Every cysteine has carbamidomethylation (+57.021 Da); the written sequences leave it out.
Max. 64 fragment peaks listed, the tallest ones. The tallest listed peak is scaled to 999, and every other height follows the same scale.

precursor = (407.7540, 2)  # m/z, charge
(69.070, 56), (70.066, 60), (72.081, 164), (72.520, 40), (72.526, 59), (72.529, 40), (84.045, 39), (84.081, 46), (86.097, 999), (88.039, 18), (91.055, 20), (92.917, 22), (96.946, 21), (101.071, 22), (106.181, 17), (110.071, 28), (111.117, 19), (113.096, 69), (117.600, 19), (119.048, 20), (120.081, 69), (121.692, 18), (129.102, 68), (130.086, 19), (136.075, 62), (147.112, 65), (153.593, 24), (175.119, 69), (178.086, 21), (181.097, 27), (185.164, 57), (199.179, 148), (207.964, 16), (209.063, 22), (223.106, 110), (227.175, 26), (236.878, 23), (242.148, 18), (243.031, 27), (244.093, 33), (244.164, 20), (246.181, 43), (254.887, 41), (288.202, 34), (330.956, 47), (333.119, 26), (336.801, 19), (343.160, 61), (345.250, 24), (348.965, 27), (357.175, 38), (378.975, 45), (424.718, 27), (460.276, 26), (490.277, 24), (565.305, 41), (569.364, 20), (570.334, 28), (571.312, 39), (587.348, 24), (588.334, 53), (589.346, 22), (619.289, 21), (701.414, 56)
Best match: ILQDVVK, firm
Mods: none
Monoisotopic mass: 813.4960 Da
Mass error: -3.1 ppm
Backbone bonds with an ion: 6 of 6
Taxon: Nitrospira moscoviensis
Residues whose order the peaks leave open: none
Fragment ions: 147.112 [y1], 246.181 [y2], 345.250 [y3], 460.276 [y4], 588.334 [y5], 701.414 [y6], 227.175 [b2], 129.102 [y1-H2O], 130.086 [y1-NH3], 571.312 [y5-NH3], 199.179 [a2], 242.148 [internal-LQ], 244.093 [internal-QD], 343.160 [internal-QDV], 357.175 [internal-LQD], 72.081 [Imm-V], 84.045 [Imm-Q-NH3], 84.081 [Imm-K-NH3], 86.097 [Imm-L/I], 88.039 [Imm-D], 101.071 [Imm-Q]

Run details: Derived from Nitrospira moscoviensis. Experimental condition: run type: fraction series; strain: M-1; genome: NZ_CP011801.1; material: cells; medium: NOB mineral salts medium with nitrite; setting: membrane bioreactor, steady state; extract: soluble protein fraction, high pH reversed-phase fractionated; fraction: high pH fraction 8. Cleaved with trypsin. Mass spectrometer used: Q Exactive.